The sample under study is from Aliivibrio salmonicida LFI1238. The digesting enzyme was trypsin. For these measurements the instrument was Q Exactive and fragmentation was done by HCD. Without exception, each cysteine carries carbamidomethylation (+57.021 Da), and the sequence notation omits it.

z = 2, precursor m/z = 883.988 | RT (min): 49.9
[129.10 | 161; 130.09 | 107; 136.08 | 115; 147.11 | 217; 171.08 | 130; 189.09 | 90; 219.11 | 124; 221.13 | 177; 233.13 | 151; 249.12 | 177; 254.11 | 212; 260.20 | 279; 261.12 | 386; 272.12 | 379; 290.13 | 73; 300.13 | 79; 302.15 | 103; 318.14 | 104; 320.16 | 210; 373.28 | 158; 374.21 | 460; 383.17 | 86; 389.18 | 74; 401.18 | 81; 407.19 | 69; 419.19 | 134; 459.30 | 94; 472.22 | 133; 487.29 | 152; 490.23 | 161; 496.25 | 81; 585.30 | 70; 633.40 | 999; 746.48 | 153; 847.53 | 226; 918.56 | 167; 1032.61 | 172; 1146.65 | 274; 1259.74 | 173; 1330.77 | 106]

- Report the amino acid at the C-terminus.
  Lysine, symbol K.

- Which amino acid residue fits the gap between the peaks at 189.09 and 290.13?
  Observed difference: 101.04. Matching residue: threonine (T). Residue mass: 101.05.

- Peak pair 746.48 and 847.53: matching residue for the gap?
  Gap of 101.05 observed, consistent with residue mass 101.05 for threonine (T).

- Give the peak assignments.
  y(1)+ 147.11, y(2)+ 260.20, y(3)+ 373.28, y(5)+ 633.40, y(6)+ 746.48, y(7)+ 847.53, y(8)+ 918.56, y(9)+ 1032.61, y(10)+ 1146.65, y(11)+ 1259.74, y(12)+ 1330.77, b(2)+ 189.09, b(3)+ 290.13, y(1)-H2O+ 129.10, y(1)-NH3+ 130.09, b(2)-H2O+ 171.08, b(3)-H2O+ 272.12, b(4)-H2O+ 419.19, b(5)-H2O+ 490.23, internal-FA 219.11, internal-TF-CO 221.13, internal-PY-CO 233.13, internal-TF 249.12, internal-PY 261.12, internal-NNA 300.13, internal-TFA-H2O 302.15, internal-TFA 320.16, internal-LPY 374.21, internal-NNAT 401.18, internal-STFA 407.19, internal-LPYI 487.29, Y immonium 136.08

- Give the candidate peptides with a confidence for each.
  * TSTFALNNATLPYIIK (prob. 99%)

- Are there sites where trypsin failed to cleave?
  None.

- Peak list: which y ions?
  y1, y2, y3, y5, y6, y7, y8, y9, y10, y11 and y12.